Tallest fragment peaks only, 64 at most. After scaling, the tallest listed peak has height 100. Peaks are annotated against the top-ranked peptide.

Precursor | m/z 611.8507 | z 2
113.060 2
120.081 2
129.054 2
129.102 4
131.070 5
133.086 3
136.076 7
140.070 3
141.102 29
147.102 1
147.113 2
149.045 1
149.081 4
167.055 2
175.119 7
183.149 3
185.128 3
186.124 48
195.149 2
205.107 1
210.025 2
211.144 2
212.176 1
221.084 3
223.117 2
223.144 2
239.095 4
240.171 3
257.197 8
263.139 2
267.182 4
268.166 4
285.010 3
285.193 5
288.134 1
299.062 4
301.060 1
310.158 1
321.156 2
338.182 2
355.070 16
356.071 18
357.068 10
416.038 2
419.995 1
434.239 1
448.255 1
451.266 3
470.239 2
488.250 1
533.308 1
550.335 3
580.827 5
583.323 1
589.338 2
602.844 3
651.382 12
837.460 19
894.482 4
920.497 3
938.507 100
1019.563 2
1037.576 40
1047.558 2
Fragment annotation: 175.119 -> y1, 338.182 -> y2, 451.266 -> y3, 550.335 -> y4, 651.382 -> y5, 837.460 -> y6, 938.507 -> y7, 1037.576 -> y8, 186.124 -> b1, 285.193 -> b2, 321.156 -> y2-NH3, 434.239 -> y3-NH3, 533.308 -> y4-NH3, 920.497 -> y7-H2O, 1019.563 -> y8-H2O, 267.182 -> b2-H2O, 268.166 -> b2-NH3, 257.197 -> a2, 602.844 -> parent-H2O++, 288.134 -> internal TW, 488.250 -> internal VTWT, 136.076 -> imm. Y
Candidates, best first:
  (cam)-KVTWTVLYR (55%)
  K(cam)VTWTVLYR (30%)
The doubt is over which residue is modified.
Protein's organism: Drosophila melanogaster

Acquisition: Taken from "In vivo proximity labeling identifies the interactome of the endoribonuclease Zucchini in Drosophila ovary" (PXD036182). Organism of origin: Drosophila melanogaster. Sample conditions: material: ovary; extract: streptavidin-enriched biotinylated peptides. Proteolytic enzyme: trypsin. The instrument in this experiment was Orbitrap Eclipse; ions were fragmented by HCD.